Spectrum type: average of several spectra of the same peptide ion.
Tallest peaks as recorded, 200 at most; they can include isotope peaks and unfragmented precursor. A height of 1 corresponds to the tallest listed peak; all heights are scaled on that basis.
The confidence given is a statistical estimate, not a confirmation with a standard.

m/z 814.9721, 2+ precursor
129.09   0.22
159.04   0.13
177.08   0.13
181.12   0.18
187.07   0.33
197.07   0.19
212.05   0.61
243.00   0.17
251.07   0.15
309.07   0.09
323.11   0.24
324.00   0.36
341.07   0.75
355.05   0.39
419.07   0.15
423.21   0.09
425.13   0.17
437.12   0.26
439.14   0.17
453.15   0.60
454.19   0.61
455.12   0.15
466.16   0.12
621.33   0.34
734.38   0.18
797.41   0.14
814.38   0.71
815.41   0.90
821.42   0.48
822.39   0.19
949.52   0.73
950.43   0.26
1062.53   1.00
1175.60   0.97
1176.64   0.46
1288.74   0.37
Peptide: NPEIILQSIGYLLR
ID confidence: 0.99
Mods: none
Chemical formula: C75H125N19O21
Bond coverage: 8 of 13
Order not shown by the fragments: N1-P2, G10-R14
Fragment ions:
| m/z | ion |
|---|---|
| 212.05 | b2 |
| 323.11 | b3-18 |
| 324.00 | b3-17 |
| 341.07 | b3 |
| 437.12 | b4-17 |
| 454.19 | b4 |
| 455.12 | b4 isotope |
| 621.33 | y5 |
| 734.38 | y6 |
| 821.42 | y7 |
| 822.39 | y7 isotope |
| 949.52 | y8 |
| 950.43 | y8 isotope |
| 1062.53 | y9 |
| 1175.60 | y10 |
| 1176.64 | y10 isotope |
| 1288.74 | y11 |

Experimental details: Sample from Zea mays. Fragmented by HCD. Fragment tolerance: 0.5 m/z.